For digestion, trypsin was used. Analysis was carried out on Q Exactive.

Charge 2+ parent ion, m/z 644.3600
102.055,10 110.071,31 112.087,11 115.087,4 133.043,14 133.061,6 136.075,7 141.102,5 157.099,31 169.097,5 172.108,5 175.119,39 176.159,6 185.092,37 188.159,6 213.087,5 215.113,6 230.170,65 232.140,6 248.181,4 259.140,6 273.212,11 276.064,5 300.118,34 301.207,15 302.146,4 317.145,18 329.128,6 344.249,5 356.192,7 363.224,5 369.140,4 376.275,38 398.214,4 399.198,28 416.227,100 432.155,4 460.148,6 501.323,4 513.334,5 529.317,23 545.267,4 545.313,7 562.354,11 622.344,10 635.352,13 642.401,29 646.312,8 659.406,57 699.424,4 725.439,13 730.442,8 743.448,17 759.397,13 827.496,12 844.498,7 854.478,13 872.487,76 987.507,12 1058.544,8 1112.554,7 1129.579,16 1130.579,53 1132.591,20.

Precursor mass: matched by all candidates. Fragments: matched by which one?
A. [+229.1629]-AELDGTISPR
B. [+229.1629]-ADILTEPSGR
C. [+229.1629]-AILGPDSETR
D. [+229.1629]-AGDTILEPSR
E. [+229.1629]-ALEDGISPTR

B, peptide [+229.1629]-ADILTEPSGR. b and y ions with a match: 3 for A, 11 for B, 3 for C, 3 for D and 3 for E.

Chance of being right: 0.98
Identified fragments:
175.119,y1
232.140,y2
545.267,y5
646.312,y6
759.397,y7
987.507,y9
301.207,b1
529.317,b3
642.401,b4
743.448,b5
872.487,b6
215.113,y2-NH3
302.146,y3-NH3
398.214,y4-H2O
399.198,y4-NH3
725.439,b5-H2O
854.478,b6-H2O
273.212,a1
501.323,a3
844.498,a6
635.352,p-H2O++
157.099,PS-CO internal
185.092,PS internal
102.055,Imm-E
112.087,Imm-R-NH3
230.170,whole tag